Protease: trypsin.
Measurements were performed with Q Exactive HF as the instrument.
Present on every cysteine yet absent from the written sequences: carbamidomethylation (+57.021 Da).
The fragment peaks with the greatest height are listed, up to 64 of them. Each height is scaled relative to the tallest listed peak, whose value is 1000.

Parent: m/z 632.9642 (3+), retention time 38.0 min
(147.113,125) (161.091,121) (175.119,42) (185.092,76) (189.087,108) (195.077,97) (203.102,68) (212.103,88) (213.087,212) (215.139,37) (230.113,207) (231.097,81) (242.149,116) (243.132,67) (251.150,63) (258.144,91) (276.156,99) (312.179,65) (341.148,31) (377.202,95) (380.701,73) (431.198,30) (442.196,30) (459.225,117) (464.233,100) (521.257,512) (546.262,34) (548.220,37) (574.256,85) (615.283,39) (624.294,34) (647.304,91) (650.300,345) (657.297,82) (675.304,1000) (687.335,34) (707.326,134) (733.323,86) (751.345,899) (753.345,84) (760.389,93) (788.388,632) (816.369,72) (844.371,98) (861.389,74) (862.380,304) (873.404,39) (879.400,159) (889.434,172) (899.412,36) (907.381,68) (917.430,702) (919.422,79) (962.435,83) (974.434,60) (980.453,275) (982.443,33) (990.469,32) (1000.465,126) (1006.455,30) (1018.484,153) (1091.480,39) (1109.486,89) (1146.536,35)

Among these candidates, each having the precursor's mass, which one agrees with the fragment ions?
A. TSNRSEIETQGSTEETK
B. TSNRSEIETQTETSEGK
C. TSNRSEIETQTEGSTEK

It is C, TSNRSEIETQTEGSTEK.

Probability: 0.99
Ion assignments:
mz,ion
147.113,y1
161.091,a2
189.087,b2
203.102,internal ET-CO
212.103,internal TQ-H2O
213.087,internal ET-H2O
215.139,internal EI-CO
230.113,internal TQ
231.097,internal ET
243.132,internal EI
258.144,y2-H2O
276.156,y2
377.202,y3
431.198,y8-H2O++
459.225,b4
464.233,y4
521.257,y5
546.262,b5
615.283,b11-H2O++
624.294,b11++
650.300,y6
657.297,b6-H2O
675.304,b6
751.345,y7
760.389,a7
788.388,b7
861.389,y8-H2O
862.380,y8-NH3
879.400,y8
889.434,a8
899.412,b8-H2O
917.430,b8
962.435,y9-H2O
980.453,y9
1000.465,b9-H2O
1018.484,b9
1091.480,y10-H2O
1109.486,y10
1146.536,b10